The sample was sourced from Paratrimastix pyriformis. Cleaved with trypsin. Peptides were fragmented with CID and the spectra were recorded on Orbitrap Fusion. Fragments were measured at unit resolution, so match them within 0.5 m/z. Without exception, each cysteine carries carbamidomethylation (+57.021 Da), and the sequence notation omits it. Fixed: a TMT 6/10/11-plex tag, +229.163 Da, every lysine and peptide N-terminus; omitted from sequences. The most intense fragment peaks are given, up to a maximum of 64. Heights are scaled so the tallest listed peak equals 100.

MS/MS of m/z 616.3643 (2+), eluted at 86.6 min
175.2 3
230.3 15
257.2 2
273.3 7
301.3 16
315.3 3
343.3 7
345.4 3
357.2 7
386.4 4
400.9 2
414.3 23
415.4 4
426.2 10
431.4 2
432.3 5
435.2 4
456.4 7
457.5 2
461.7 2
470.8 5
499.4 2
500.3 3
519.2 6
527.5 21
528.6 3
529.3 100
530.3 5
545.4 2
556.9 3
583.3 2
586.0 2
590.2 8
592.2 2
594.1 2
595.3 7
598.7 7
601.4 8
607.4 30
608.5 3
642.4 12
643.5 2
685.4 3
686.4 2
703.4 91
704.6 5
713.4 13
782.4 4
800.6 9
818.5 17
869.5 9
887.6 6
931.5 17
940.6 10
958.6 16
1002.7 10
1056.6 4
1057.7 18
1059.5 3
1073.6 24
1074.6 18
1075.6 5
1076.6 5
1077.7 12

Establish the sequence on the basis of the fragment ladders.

The precursor is at m/z 616.3643, its charge is 2+, and its neutral mass is 1230.714 Da.

y ions read from the C-terminal end; the starting point is water plus a proton (19.018):
y1 175.2: +156.2 = R
y3 345.4: +170.2 = possibly A + V, or G + L/I (order not shown)
y4 432.3: +86.9 = S
y6 590.2: +157.9 = possibly A + S, or G + T (order not shown)
y7 703.4: +113.2 = L/I
y8 818.5: +115.1 = D
y9 931.5: +113.0 = L/I
Last y ion to whole peptide (MH+): 300.2 = A with the terminal +229.16

Take a proton (1.007) as the start and read the b series from the N-terminus:
b1 301.3: +300.3 = A with the terminal +229.16
b2 414.3: +113.0 = L/I
b3 529.3: +115.0 = D
b4 642.4: +113.1 = L/I
b5 713.4: +71.0 = A
b6 800.6: +87.2 = S
b7 887.6: +87.0 = S
b8 958.6: +71.0 = A
b9 1057.7: +99.1 = V
Last b ion to whole peptide (MH+, less water): 156.0 = R

ALDLASSAVR matches; calculated mass 1230.713 Da. Telling L from I takes more than these masses.

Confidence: 99%
Identified fragments: 175.2: y1; 257.2: y2-NH3; 273.3: a1; 301.3: b1; 345.4: y3; 386.4: a2; 414.3: b2; 432.3: y4; 529.3: b3; 530.3: b3 isotope; 590.2: y6; 607.4: prec-H2O^2+; 642.4: b4; 643.5: b4 isotope; 685.4: y7-H2O; 703.4: y7; 704.6: y7 isotope; 713.4: b5; 782.4: b6-H2O; 800.6: b6; 818.5: y8; 869.5: b7-H2O; 887.6: b7; 931.5: y9; 940.6: b8-H2O; 958.6: b8; 1057.7: b9